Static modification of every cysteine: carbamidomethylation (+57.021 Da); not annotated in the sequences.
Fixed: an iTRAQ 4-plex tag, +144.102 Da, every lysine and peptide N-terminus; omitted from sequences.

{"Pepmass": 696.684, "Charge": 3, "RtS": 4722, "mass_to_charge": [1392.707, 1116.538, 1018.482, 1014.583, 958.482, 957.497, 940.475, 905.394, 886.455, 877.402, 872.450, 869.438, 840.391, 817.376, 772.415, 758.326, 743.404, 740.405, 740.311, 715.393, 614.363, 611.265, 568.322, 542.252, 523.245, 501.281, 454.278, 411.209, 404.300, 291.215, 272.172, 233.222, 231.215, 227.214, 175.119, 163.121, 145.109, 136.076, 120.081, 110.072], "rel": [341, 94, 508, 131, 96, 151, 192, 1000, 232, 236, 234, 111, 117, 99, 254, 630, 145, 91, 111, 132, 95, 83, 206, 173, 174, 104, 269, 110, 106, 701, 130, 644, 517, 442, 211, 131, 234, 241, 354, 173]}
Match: HEMSEFLIANGFNYK
Confidence in the match: 0.99
Modified residues: only the fixed ones
Molecular formula: C90[13C]6H142N22[15N]2O26S
Monoisotopic mass: 2087.0390 Da
Bond coverage: 12 of 14
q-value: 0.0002
Taxon: Neisseria gonorrhoeae
Measured neutral mass: 2087.030 Da
Order taken from the database: H1-E2, S4-E5
Assigned peaks: 110.072 = immonium H | 120.081 = immonium F | 136.076 = immonium Y | 145.109 = intact tag | 291.215 = y1 | 411.209 = b2 | 454.278 = y2 | 542.252 = b3 | 568.322 = y3 | 715.393 = y4 | 740.311 = b5-H2O | 758.326 = b5 | 772.415 = y5 | 869.438 = y6-NH3 | 877.402 = a6 | 886.455 = y6 | 905.394 = b6 | 940.475 = y7-NH3 | 957.497 = y7 | 1018.482 = b7

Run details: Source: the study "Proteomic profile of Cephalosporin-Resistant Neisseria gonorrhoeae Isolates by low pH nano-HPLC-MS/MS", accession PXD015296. Taxon: Neisseria gonorrhoeae. Sample details: material: cells; medium: GC agar; time: 20 h growth; extract: whole-cell lysate, tryptic peptides; itraq channels: reference strain ATCC 49226 (114) and three cephalosporin-resistant clinical isolates (115, 116, 117). Enzymatic digestion was performed using trypsin. Instrument | Q Exactive.